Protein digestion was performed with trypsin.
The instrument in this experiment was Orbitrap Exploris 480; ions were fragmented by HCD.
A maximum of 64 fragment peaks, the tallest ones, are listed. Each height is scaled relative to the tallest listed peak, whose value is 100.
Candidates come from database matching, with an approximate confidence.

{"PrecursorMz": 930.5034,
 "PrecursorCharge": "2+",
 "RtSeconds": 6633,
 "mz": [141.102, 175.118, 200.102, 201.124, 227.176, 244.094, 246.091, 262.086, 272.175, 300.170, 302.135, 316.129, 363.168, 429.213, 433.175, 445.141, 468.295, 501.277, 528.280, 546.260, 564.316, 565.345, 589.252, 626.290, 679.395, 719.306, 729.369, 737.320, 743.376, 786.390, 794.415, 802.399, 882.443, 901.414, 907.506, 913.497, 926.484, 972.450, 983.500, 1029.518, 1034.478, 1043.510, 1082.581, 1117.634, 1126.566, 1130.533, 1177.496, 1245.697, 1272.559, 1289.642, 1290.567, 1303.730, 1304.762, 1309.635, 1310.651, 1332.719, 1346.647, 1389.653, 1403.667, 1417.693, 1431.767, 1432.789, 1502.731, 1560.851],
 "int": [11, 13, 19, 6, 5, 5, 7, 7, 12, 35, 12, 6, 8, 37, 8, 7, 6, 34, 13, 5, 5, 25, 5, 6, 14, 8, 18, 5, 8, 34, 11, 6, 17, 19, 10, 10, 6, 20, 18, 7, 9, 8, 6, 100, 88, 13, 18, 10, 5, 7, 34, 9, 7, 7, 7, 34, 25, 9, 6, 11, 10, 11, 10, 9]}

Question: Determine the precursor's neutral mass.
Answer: 1858.992 Da. Working: subtract the proton mass 1.00728 from the m/z, then multiply by 2.

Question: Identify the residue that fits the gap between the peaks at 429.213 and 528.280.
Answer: The observed gap, 99.067, agrees with the residue mass of valine (V), 99.068.

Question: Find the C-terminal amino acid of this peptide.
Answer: R, arginine.

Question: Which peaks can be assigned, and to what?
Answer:
175.12 → y1
272.18 → a2
300.17 → b2
429.21 → b3
468.30 → y4
528.28 → b4
565.35 → y5
679.40 → y6
743.38 → b6
794.42 → y7
907.51 → y8
1117.63 → y10
1245.70 → y11
1332.72 → y12
1560.85 → y14

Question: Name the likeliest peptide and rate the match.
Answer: LWEVSQPLLDNPPPVR [99%]
Likely co-fragmented peptide: NM(ox)ITGAAQMDGAILVC(cam)SAADGPMPQTR, charge 3, m/z 931.43; its peaks: b2 262.09, y4 501.28, y6 729.37, y7 786.39, y8 901.41, y9 972.45, b12 1177.50, b14 1403.67, b15 1502.73